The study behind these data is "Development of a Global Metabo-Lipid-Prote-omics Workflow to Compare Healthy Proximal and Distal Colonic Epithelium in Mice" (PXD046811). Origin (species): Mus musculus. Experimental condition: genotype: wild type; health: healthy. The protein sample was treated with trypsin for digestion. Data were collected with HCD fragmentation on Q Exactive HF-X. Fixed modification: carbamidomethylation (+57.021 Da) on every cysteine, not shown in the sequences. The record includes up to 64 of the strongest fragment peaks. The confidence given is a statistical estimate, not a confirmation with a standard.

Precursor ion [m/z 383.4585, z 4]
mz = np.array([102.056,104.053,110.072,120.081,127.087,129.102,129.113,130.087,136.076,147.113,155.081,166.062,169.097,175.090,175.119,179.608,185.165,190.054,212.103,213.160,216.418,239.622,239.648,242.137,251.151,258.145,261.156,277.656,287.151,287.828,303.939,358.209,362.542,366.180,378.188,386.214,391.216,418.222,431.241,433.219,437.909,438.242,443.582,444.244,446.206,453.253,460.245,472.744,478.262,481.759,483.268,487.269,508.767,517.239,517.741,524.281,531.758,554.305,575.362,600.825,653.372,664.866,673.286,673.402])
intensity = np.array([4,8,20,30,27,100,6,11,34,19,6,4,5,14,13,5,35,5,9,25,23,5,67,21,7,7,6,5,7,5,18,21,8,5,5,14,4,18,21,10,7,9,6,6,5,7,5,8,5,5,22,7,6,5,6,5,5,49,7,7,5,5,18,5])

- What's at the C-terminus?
  Lysine [K].

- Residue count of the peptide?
  Number of residues: 13.

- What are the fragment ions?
  * 147.113 = y1 +K
* 261.156 = y2 +N
* 358.209 = y3 +P
* 179.608 = y3^2+
* 362.542 = y9^3+
* 600.825 = y10^2+ +D
* 664.866 = y11^2+ +K
* 443.582 = y11^3+
* 487.269 = y12^3+ +M
* 446.206 = b4
* 129.102 = y1-18
* 130.087 = y1-17
* 175.090 = a2
* 366.180 = internal-DIH
* 104.053 = imm M
* 110.072 = imm H
* 136.076 = imm Y

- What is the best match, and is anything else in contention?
  AMKDIHYSVKPNK
Assignment confidence: high
Likely co-fragmented peptide: IVAPPGGR, charge 2, m/z 383.73; its peaks: y1 175.119, b2 213.160, y4 386.214, y5 483.268, y6 554.305, y7 653.372